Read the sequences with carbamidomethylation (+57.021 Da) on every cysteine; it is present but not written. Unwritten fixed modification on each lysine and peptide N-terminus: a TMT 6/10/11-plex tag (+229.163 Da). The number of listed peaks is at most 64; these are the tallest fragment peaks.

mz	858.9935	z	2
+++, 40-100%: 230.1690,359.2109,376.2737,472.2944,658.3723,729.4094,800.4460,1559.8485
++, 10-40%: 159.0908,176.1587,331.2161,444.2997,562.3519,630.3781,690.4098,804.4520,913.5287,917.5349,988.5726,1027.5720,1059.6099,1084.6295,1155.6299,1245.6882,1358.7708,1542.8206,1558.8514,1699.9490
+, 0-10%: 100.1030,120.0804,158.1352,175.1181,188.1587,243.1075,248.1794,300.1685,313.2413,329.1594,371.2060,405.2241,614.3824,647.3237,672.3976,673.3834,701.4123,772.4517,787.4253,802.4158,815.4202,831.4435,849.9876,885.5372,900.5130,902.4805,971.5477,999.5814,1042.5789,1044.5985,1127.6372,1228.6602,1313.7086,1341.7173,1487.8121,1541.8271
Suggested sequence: ELWAALNQWK
Assignment confidence: 99%
Error: -2.3 ppm
Cleavages seen: 9 of 9
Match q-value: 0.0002
Source protein: EF-hand domain-containing protein (NEMVEDRAFT_v1g81972, A7RI54)
Location: 66-75
Species: Nematostella vectensis
Observed mass: 1715.972 Da
Fragment assignments: 376.2737 y1 +K | 562.3519 y2 +W | 690.4098 y3 +Q | 804.4520 y4 +N | 917.5349 y5 +L | 988.5726 y6 +A | 1059.6099 y7 +A | 1245.6882 y8 +W | 1358.7708 y9 +L | 359.2109 b1 +E | 472.2944 b2 +L | 658.3723 b3 +W | 729.4094 b4 +A | 800.4460 b5 +A | 913.5287 b6 +L | 1027.5720 b7 +N | 1155.6299 b8 +Q | 1341.7173 b9 +W | 672.3976 y3-H2O | 673.3834 y3-NH3 | 787.4253 y4-NH3 | 900.5130 y5-NH3 | 971.5477 y6-NH3 | 1042.5789 y7-NH3 | 1228.6602 y8-NH3 | 331.2161 a1 | 444.2997 a2 | 630.3781 a3 | 701.4123 a4 | 772.4517 a5 | 885.5372 a6 | 999.5814 a7 | 1127.6372 a8 | 1313.7086 a9 | 849.9876 precursor-H2O++ | 243.1075 internal NQ | 300.1685 internal LW | 329.1594 internal WAA | 371.2060 internal LWA | 159.0908 imm W | 230.1690 whole tag

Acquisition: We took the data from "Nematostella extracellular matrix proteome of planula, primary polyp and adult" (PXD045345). Organism: Nematostella vectensis. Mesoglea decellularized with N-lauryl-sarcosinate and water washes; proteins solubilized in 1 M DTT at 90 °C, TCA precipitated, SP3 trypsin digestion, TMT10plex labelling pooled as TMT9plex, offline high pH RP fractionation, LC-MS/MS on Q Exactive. The sample: material: decellularized mesoglea (extracellular matrix). Digestion protease: trypsin. Spectra were acquired on Q Exactive.